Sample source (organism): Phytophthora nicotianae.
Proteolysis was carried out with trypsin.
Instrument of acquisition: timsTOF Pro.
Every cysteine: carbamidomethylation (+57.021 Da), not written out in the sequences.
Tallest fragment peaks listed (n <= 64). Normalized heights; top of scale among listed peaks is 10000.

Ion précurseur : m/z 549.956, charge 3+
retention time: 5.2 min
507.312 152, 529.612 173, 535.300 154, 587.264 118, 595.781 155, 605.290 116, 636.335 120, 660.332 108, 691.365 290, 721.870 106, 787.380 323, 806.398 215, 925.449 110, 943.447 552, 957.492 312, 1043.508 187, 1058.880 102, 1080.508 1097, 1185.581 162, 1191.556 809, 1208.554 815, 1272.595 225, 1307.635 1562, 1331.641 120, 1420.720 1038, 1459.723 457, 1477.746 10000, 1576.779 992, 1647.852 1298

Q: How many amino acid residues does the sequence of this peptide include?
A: It has 16 residues.

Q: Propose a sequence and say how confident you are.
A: AVGLVQHHDGLSGTEK
Estimated confidence: 99%

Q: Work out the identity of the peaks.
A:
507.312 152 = n/a, 529.612 173 = n/a, 535.300 154 = n/a, 587.264 118 = n/a, 595.781 155 = y11-H2O++, 605.290 116 = n/a, 636.335 120 = b13++, 660.332 108 = n/a, 691.365 290 = y7, 721.870 106 = n/a, 787.380 323 = n/a, 806.398 215 = y8, 925.449 110 = y9-H2O, 943.447 552 = y9, 957.492 312 = b9, 1043.508 187 = n/a, 1058.880 102 = n/a, 1080.508 1097 = y10, 1185.581 162 = n/a, 1191.556 809 = y11-NH3, 1208.554 815 = y11, 1272.595 225 = n/a, 1307.635 1562 = y12, 1331.641 120 = n/a, 1420.720 1038 = y13, 1459.723 457 = y14-H2O, 1477.746 10000 = y14, 1576.779 992 = n/a, 1647.852 1298 = parent

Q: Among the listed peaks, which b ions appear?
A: b9 and b13.

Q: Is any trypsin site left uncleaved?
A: The peptide contains none.

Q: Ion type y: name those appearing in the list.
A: y7, y8, y9, y10, y11, y12, y13 and y14.

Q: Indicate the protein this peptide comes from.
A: Alpha-mannosidase (L917_08049, W2L8Z6), residues 417 to 432; it is shared, with other genes numbering 4.